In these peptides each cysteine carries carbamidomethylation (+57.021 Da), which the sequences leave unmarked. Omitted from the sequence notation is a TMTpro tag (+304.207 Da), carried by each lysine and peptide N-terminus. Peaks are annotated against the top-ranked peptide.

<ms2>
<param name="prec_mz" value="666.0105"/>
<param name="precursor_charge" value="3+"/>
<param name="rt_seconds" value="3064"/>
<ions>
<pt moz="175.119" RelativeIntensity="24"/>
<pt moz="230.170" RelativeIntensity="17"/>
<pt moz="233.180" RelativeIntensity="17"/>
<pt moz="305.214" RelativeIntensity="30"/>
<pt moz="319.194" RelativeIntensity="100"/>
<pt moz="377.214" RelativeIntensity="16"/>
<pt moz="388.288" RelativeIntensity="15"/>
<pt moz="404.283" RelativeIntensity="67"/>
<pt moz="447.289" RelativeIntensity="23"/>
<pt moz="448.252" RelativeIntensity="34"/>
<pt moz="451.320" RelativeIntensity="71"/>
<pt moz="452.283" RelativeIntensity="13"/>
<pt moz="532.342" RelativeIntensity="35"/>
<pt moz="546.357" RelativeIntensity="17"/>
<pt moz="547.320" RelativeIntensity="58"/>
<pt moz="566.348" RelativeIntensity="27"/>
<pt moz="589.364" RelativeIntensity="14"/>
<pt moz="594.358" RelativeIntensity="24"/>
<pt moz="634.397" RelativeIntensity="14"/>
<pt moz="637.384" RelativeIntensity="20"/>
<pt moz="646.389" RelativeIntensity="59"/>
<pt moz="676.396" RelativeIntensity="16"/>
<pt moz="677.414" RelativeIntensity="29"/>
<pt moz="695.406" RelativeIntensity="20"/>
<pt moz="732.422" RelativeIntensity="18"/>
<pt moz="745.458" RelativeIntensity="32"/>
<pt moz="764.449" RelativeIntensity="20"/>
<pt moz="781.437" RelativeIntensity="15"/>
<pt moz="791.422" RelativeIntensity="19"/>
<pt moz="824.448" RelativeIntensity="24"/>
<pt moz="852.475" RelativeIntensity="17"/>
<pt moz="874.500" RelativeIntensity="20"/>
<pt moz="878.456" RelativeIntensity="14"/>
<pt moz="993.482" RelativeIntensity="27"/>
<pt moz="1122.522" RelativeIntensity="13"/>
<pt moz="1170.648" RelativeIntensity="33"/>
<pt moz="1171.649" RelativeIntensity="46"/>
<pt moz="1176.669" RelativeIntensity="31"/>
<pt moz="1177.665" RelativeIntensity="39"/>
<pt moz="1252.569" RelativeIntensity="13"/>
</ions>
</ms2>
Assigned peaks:
175.119,y1 +R
377.214,y3 +TT
448.252,y4 +A
547.320,y5 +V
646.389,y6 +V
745.458,y7 +V
874.500,y8 +E
404.283,b1 +V
532.342,b2 +Q
589.364,b3 +G
676.396,b4 +S
791.422,b5 +D
878.456,b6 +S
993.482,b7 +D
1122.522,b8 +E
305.214,tag ion
Possible peptides:
1) VQGSDSDEEVVVATTR - 99%
Mods: only the fixed ones
Molecular formula: C76[13C]7H139N21[15N]2O33
Calculated monoisotopic mass: 1995.0081 Da
Precursor error: +0.8 ppm
Cleavages seen: 14 of 15
Protein match: Valine--tRNA ligase (Vars1, Q9Z1Q9)
Protein positions: 521-536
Observed mass: 1995.010 Da
Residues the ladder does not order: none

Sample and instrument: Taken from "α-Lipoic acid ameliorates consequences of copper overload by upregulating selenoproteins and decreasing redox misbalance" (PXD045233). Species of origin: Mus musculus. The study tests whether alpha-lipoic acid (LA) mitigates copper overload in mouse 3T3-L1 preadipocytes lacking the copper transporter Atp7a, comparing it with the copper chelator bathocuproinedisulfonate (BCS). Wild type and Atp7a knockout cells were treated with or without LA or BCS for 10 days, and their proteomes were compared by TMT-labelled and DIA proteomics. Cells lysed in RIPA buffer; proteins reduced, alkylated, TCA/acetone precipitated and digested; TMTpro labelling without fractionation; Orbitrap Fusion Lumos / Exploris 480 LC-MS/MS. Digestion: trypsin. Acquired with HCD fragmentation.